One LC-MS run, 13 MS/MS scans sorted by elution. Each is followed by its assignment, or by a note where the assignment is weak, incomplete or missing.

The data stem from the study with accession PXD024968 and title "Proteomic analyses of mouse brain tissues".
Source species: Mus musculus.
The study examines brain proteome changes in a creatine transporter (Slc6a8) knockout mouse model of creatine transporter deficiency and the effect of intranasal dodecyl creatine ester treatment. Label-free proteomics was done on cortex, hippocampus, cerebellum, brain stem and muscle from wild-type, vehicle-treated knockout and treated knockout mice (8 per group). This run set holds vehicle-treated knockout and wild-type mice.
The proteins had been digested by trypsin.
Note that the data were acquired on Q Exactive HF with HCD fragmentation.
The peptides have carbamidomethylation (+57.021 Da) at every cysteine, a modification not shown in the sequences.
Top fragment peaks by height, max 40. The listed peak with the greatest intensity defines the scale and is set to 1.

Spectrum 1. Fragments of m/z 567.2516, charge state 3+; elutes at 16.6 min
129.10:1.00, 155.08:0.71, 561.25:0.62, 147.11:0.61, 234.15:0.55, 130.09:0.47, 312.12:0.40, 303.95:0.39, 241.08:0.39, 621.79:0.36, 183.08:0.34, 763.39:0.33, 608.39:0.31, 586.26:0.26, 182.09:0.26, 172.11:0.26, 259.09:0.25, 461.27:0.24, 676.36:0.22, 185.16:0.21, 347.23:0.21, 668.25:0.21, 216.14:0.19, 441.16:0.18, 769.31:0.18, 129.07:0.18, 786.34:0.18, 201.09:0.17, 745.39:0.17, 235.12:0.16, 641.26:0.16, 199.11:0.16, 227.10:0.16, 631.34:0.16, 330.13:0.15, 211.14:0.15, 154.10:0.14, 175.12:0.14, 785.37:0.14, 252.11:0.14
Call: QAEEAEEQSNTNLSK, carrying a sodium ion in place of a proton (+21.982 Da) at an undetermined site (0.90)
Precursor neutral mass: 1698.733 Da
Fragment matches:
147.11: y1
234.15: y2
347.23: y3
461.27: y4
676.36: y6
763.39: y7
586.26: y10++
621.79: y11++
786.34: y14++
129.10: y1-H2O
130.09: y1-NH3
216.14: y2-H2O
745.39: y7-H2O
182.09: b2-H2O
183.08: b2-NH3
312.12: b3-NH3
441.16: b4-NH3
172.11: a2
561.25: precursor-H2O+++
201.09: int. AE
241.08: int. EE-H2O
259.09: int. EE
330.13: int. AEE

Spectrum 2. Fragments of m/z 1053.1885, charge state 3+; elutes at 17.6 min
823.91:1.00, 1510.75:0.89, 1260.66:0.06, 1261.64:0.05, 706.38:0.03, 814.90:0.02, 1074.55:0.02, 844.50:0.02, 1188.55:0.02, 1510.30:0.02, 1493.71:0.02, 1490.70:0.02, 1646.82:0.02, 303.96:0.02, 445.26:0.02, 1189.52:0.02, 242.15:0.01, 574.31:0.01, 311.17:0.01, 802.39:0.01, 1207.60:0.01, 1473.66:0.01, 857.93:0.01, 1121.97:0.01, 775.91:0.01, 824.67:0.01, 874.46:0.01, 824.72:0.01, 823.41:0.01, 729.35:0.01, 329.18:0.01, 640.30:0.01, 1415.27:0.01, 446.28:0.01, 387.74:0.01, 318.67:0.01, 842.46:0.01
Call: unknown
Precursor neutral mass: 3156.544 Da

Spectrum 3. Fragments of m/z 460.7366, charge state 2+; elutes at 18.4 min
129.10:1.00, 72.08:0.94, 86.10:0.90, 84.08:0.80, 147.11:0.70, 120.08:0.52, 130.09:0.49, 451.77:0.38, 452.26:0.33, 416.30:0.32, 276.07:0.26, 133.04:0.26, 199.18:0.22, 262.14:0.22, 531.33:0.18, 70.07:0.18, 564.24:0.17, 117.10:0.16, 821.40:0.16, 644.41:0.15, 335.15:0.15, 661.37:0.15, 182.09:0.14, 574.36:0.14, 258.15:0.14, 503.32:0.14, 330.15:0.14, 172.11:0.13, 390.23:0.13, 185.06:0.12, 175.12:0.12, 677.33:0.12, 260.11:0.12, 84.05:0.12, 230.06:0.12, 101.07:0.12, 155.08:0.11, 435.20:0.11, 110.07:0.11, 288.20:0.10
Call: VCLLHEK and a sodium ion in place of a proton (+21.982 Da), position not fixed by the fragments (0.80); alternatively CDIDIRK at M+1 (0.05)
Precursor neutral mass: 919.459 Da
Fragment matches under the best match:
147.11: y1
435.20: y3
661.37: y5
821.40: y6
260.11: b2
129.10: y1-H2O
130.09: y1-NH3
72.08: imm. V
84.08: imm. K-NH3
86.10: imm. L/I
110.07: imm. H
133.04: imm. C(cam)

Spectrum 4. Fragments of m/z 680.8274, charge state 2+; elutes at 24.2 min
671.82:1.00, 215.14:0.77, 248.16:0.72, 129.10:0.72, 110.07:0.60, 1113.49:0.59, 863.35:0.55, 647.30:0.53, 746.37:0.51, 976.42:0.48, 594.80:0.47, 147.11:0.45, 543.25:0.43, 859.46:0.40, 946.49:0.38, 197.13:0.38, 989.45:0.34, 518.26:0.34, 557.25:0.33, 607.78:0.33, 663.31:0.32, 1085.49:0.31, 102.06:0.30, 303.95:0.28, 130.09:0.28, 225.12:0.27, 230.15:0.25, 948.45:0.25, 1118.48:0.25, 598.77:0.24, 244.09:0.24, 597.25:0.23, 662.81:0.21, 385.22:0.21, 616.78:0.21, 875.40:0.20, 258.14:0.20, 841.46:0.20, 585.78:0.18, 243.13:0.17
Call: GDNQSPIELHTK with a sodium ion in place of a proton (+21.982 Da) (unlocalised) (0.90)
Precursor neutral mass: 1359.640 Da
Fragment matches:
147.11: y1
248.16: y2
385.22: y3
859.46: y7
946.49: y8
594.80: y10++
863.35: b8
976.42: b9
1113.49: b10
557.25: b10++
607.78: b11++
129.10: y1-H2O
130.09: y1-NH3
230.15: y2-H2O
841.46: y7-H2O
598.77: b11-H2O++
1085.49: a10
671.82: precursor-H2O++
110.07: imm. H

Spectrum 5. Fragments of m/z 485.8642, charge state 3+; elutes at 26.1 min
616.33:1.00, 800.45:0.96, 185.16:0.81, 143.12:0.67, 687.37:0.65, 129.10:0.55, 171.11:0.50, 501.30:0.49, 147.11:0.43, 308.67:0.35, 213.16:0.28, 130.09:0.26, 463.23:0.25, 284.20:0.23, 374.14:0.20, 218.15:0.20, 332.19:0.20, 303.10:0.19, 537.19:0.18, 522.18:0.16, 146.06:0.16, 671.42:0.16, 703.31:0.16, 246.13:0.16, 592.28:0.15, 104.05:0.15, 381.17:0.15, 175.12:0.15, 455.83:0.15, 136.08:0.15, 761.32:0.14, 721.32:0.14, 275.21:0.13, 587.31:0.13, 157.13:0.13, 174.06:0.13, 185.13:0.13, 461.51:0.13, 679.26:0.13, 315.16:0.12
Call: VLGNPSNEEMNAK, carrying an iron(III) ion in place of three protons (+52.911 Da) at an undetermined site (0.90)
Precursor neutral mass: 1454.571 Da
Fragment matches:
147.11: y1
218.15: y2
332.19: y3
463.23: y4
592.28: y5
213.16: b2
129.10: y1-H2O
130.09: y1-NH3
315.16: y3-NH3
185.16: a2
104.05: imm. M

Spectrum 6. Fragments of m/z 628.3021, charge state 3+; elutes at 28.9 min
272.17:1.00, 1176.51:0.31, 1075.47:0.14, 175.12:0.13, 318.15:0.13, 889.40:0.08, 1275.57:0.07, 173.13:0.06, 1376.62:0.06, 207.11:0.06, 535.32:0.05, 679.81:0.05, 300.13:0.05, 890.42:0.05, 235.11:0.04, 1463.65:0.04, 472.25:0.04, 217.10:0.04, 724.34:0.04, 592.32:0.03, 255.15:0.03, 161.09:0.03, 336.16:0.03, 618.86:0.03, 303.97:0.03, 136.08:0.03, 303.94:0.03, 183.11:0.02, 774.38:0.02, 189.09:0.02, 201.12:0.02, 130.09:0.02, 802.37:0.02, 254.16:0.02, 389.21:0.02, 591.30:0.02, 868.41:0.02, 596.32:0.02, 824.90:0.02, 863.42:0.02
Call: FSTVTGESGSADTVRDPR at M+1 (0.35)
Precursor neutral mass: 1881.884 Da (M+1 peak)
Fragment matches:
175.12: y1
272.17: y2
724.34: y14++
235.11: b2
336.16: b3
254.16: y2-H2O
255.15: y2-NH3
217.10: b2-H2O
318.15: b3-H2O
207.11: a2
161.09: int. ST-CO
173.13: int. TV-CO
183.11: int. TV-H2O
189.09: int. ST
201.12: int. TV
472.25: int. DTVR

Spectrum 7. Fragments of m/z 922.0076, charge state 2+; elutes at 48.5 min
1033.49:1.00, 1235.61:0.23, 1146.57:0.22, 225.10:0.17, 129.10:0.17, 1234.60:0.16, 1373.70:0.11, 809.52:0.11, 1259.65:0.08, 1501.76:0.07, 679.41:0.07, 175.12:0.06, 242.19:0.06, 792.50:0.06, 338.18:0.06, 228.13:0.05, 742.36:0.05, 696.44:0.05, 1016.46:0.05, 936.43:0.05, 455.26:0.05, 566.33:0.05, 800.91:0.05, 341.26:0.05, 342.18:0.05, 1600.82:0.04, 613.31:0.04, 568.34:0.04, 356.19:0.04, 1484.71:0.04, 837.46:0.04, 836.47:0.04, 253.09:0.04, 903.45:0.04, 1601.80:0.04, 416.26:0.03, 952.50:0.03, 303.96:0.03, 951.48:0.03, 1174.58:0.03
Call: LKVQNLLPGHEYQFR at M+1 (0.99)
Monoisotopic mass: 1840.9948 Da; Precursor neutral mass: 1842.001 Da (M+1 peak)
Fragment matches:
175.12: y1
613.31: y4
742.36: y5
936.43: y7
1033.49: y8
1146.57: y9
1259.65: y10
1373.70: y11
1501.76: y12
1600.82: y13
800.91: y13++
242.19: b2
341.26: b3
696.44: b6
809.52: b7
1016.46: y8-NH3
1484.71: y12-NH3
566.33: b5-NH3
679.41: b6-NH3
792.50: b7-NH3
228.13: int. VQ
342.18: int. VQN
356.19: int. QNL
455.26: int. VQNL

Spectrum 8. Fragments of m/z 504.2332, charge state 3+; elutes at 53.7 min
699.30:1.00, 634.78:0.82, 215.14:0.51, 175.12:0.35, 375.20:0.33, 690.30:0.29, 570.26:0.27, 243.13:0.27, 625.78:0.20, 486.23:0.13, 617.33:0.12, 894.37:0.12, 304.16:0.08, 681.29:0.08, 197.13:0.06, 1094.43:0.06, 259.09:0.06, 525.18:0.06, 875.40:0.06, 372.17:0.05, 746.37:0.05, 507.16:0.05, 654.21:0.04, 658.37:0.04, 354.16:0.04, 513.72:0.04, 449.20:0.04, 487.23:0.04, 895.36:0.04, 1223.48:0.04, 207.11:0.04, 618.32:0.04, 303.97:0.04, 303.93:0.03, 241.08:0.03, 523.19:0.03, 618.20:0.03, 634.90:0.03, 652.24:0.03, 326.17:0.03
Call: IEELEEEIEAER + a sodium ion in place of a proton (+21.982 Da) (site open) (0.45); alternatively IEELEEELEAER plus a sodium ion in place of a proton (+21.982 Da), site not determined (0.45)
Precursor neutral mass: 1509.678 Da
Fragment matches under the best match:
175.12: y1
304.16: y2
375.20: y3
617.33: y5
746.37: y6
875.40: y7
513.72: y8++
570.26: y9++
634.78: y10++
699.30: y11++
243.13: b2
372.17: b3
894.37: b7
486.23: y4-H2O
625.78: y10-H2O++
690.30: y11-H2O++
354.16: b3-H2O
215.14: a2
241.08: int. EE-H2O
259.09: int. EE

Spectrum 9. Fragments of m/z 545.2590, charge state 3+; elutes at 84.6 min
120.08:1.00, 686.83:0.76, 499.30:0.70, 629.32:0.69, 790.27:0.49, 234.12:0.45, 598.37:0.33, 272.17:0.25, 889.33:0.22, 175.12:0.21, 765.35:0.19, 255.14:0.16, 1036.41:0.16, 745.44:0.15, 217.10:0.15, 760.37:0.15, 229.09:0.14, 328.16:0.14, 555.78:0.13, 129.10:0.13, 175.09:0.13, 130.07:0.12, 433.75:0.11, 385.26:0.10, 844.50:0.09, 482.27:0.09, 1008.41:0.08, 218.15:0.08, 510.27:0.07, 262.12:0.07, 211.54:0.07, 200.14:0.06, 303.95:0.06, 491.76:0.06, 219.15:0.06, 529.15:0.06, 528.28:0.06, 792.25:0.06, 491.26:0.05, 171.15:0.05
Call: NFDFEDVFVNIPR + a sodium ion in place of a proton (+21.982 Da) (site open) (0.90)
Precursor neutral mass: 1632.755 Da
Fragment matches:
175.12: y1
272.17: y2
385.26: y3
499.30: y4
598.37: y5
745.44: y6
844.50: y7
491.26: y8++
555.78: y9++
629.32: y10++
686.83: y11++
760.37: y12++
262.12: b2
790.27: b6
889.33: b7
1036.41: b8
255.14: y2-NH3
482.27: y4-NH3
234.12: a2
1008.41: a8
529.15: int. DFED[Cation:Na]
120.08: imm. F
491.76: y8++ iso1

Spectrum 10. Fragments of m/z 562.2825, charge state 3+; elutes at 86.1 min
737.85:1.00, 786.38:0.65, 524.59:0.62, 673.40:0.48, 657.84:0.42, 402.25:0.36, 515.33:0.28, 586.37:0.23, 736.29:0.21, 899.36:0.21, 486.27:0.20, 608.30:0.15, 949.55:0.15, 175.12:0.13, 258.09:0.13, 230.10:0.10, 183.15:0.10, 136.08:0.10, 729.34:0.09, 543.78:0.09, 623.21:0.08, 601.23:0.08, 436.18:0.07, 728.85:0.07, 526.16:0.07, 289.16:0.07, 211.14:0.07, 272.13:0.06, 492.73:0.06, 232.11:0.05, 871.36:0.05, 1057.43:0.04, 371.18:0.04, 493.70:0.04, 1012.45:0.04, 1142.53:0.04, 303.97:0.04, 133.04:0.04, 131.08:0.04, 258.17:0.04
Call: LPCVEDYLSAILNR with a sodium ion in place of a proton (+21.982 Da); the site is not settled (0.90)
Precursor neutral mass: 1683.826 Da
Fragment matches:
175.12: y1
289.16: y2
402.25: y3
515.33: y4
258.17: y4++
586.37: y5
673.40: y6
949.55: y8
543.78: y9++
608.30: y10++
657.84: y11++
737.85: y12++
786.38: y13++
524.59: y13+++
211.14: b2
371.18: b3
736.29: b6
899.36: b7
1012.45: b8
272.13: y2-NH3
728.85: y12-H2O++
729.34: y12-NH3++
183.15: a2
230.10: int. PC-CO
258.09: int. PC
526.16: int. CVED[Cation:Na]
623.21: int. PCVED[Cation:Na]
133.04: imm. C(cam)
136.08: imm. Y

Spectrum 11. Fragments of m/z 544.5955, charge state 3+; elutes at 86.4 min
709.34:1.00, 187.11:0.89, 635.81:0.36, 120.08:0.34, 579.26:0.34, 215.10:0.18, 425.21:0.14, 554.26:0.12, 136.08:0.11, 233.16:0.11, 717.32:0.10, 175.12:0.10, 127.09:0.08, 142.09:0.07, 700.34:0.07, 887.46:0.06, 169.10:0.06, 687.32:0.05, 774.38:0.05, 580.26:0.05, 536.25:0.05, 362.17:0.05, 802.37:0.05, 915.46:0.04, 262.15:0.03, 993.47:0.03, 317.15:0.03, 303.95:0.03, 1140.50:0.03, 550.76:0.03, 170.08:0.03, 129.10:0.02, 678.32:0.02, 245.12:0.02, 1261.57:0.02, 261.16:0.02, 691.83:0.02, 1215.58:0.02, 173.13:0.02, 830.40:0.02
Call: none found
Precursor neutral mass: 1630.765 Da

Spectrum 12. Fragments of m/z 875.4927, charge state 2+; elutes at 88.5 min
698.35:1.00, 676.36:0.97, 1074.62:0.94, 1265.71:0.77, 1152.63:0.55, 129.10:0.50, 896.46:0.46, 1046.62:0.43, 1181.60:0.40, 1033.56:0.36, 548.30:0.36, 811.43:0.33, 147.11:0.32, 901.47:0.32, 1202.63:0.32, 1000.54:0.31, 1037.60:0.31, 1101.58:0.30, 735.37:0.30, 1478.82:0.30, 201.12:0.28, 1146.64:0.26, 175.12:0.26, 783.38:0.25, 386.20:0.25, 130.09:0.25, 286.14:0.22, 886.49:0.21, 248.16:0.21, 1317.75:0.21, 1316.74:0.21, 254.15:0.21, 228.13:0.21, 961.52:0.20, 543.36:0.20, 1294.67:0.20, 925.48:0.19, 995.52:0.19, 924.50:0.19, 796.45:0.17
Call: ASINVLDLIIPPSFTK and a sodium ion in place of a proton (+21.982 Da), position not fixed by the fragments (0.90)
Precursor neutral mass: 1748.971 Da
Fragment matches:
147.11: y1
248.16: y2
676.36: y6
1152.63: y10
1265.71: y11
1478.82: y13
796.45: y14++
386.20: b4
735.37: b7
961.52: b9
1074.62: b10
129.10: y1-H2O
130.09: y1-NH3
254.15: b3-H2O
1046.62: a10

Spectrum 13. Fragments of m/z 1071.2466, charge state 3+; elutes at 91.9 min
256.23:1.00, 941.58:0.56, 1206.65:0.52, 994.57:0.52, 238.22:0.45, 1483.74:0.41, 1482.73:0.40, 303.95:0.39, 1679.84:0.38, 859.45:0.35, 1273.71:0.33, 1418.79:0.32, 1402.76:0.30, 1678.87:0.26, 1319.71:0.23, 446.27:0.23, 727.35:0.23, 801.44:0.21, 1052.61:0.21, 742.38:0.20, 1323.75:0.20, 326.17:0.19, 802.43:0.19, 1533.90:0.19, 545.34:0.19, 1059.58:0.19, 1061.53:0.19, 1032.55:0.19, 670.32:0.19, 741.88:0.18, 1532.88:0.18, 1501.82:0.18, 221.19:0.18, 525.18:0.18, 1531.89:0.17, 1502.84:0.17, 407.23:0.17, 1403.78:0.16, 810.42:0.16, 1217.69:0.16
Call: LSDASTLIGDPVELQAVVEGFQPISVVWLK at M+1 (0.50); alternatively LSDASTLIGDPVELQ[Deamidated]AVVEGFQPISVVWLK (0.05)
Precursor neutral mass: 3210.718 Da (M+1 peak)
Fragment matches under the best match:
446.27: y3
545.34: y4
941.58: y8
1273.71: y11
1402.76: y12
1501.82: y13
801.44: b8
1052.61: y9-NH3
1403.78: y26-H2O++
326.17: int. PVE